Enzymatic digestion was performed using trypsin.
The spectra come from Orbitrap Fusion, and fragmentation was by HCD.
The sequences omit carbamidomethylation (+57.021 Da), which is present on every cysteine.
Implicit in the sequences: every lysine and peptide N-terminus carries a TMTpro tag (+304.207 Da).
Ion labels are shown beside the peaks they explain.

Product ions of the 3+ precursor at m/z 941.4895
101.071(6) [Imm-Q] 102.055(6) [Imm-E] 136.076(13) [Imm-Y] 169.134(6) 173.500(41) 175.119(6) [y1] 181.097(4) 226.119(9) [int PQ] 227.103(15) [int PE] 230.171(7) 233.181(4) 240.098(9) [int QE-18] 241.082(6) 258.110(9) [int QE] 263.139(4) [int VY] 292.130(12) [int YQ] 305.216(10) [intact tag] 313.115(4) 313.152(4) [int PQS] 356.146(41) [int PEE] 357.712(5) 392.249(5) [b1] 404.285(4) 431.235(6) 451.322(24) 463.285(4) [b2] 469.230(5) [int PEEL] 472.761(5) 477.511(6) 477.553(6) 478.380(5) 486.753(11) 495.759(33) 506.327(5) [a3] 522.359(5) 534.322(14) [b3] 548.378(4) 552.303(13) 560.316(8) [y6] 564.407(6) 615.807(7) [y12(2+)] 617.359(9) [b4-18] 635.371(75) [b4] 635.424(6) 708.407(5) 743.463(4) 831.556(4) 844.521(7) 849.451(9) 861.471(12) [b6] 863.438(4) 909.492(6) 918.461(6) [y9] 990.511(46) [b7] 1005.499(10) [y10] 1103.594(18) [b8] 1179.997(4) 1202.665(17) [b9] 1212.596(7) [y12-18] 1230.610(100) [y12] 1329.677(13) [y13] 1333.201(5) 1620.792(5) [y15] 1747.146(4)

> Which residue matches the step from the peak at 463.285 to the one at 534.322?
Difference 71.037, in line with alanine (A) (residue mass 71.037).

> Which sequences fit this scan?
  SAATPEELVYQVPQSTQELSGAGR | confident, 99%